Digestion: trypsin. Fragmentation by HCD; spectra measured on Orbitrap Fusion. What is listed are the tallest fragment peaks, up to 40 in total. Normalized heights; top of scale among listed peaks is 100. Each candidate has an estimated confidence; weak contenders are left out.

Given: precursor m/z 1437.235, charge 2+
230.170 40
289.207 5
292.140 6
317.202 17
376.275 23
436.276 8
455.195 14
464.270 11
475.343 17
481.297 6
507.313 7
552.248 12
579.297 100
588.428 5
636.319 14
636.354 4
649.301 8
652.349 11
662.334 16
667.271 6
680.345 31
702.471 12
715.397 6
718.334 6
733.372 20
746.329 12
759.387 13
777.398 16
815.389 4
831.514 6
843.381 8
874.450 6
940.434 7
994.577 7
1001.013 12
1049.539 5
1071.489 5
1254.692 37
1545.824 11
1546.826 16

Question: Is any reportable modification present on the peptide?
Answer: Yes. What should be reported: a TMT 6/10/11-plex tag on the N-terminus and a TMT 6/10/11-plex tag on K21.

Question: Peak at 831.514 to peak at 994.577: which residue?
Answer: Spacing 163.063 -> tyrosine (Y), residue mass 163.063.

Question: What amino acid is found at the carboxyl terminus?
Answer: K, lysine.

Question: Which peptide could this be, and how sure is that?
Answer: (+229.16)-SFDTPPPPMEPGHPYYENIVK(+229.16) - confident

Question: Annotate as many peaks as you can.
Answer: 230.17: whole tag | 289.21: a1 | 292.14: internal-PGH | 317.20: b1 | 376.28: y1 | 436.28: a2 | 455.20: internal-PPME | 464.27: b2 | 475.34: y2 | 552.25: internal-PPPME | 579.30: b3 | 588.43: y3 | 649.30: internal-PPPPME | 652.35: a4 | 662.33: b4-H2O | 667.27: internal-PYYEN | 680.35: b4 | 702.47: y4 | 759.39: b5-H2O | 777.40: b5 | 831.51: y5 | 874.45: b6 | 994.58: y6 | 1254.69: y8 | 1545.82: y11 | 1546.83: y11 iso1